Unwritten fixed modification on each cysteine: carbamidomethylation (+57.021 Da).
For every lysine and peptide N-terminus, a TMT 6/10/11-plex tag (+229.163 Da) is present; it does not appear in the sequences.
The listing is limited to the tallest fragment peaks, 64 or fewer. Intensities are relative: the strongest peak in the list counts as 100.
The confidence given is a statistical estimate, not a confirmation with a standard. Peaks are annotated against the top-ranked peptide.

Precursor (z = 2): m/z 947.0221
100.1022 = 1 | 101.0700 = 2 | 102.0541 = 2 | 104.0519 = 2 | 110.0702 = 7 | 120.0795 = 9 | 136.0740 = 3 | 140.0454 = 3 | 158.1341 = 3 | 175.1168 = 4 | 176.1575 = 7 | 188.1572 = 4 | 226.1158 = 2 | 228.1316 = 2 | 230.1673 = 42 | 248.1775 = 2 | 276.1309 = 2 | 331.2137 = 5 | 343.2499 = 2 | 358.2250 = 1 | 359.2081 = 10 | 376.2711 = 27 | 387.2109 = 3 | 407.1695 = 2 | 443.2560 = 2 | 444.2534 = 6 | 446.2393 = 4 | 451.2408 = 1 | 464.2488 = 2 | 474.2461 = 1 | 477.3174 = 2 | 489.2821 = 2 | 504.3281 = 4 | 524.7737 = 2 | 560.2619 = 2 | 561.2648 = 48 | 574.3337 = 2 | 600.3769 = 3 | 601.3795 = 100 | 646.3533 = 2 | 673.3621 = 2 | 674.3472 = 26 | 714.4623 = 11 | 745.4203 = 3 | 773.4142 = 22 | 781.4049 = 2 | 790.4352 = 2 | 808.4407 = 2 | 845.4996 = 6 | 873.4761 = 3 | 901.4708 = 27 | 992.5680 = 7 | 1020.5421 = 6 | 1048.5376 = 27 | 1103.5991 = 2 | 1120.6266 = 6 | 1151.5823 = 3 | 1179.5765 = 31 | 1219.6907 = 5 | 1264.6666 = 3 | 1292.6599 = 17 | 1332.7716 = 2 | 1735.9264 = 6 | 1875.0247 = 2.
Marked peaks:
- 376.2711: y1 +K
- 504.3281: y2 +Q
- 601.3795: y3 +P
- 714.4623: y4 +I
- 845.4996: y5 +M
- 992.5680: y6 +F
- 1120.6266: y7 +Q
- 1219.6907: y8 +V
- 1332.7716: y9 +I
- 359.2081: b1 +E
- 446.2393: b2 +S
- 561.2648: b3 +D
- 674.3472: b4 +I
- 773.4142: b5 +V
- 901.4708: b6 +Q
- 1048.5376: b7 +F
- 1179.5765: b8 +M
- 1292.6599: b9 +I
- 1103.5991: y7-NH3
- 331.2137: a1
- 646.3533: a4
- 745.4203: a5
- 873.4761: a6
- 1020.5421: a7
- 1151.5823: a8
- 1264.6666: a9
- 226.1158: internal PQ
- 228.1316: internal VQ
- 276.1309: internal QF
- 407.1695: internal QFM
- 101.0700: imm(Q)
- 102.0541: imm(E)
- 104.0519: imm(M)
- 120.0795: imm(F)
- 230.1673: tag ion
Best candidate: ESDIVQFMIPQK (0.99)
Mods: only the fixed ones | Theoretical neutral mass: 1892.0483 Da | Error: -9.9 ppm | Share of listed intensity explained: 85% | Bond coverage: 11 of 11 | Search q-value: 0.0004 | Protein: PX domain-containing protein (NEMVEDRAFT_v1g220885, A7T1E5) | Residues: 57-68 | Species: Nematostella vectensis

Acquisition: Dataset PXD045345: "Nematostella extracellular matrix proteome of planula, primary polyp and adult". Sample from Nematostella vectensis. Sample details: material: decellularized mesoglea (extracellular matrix). Peptides were produced with trypsin as the protease. Instrument used: Q Exactive.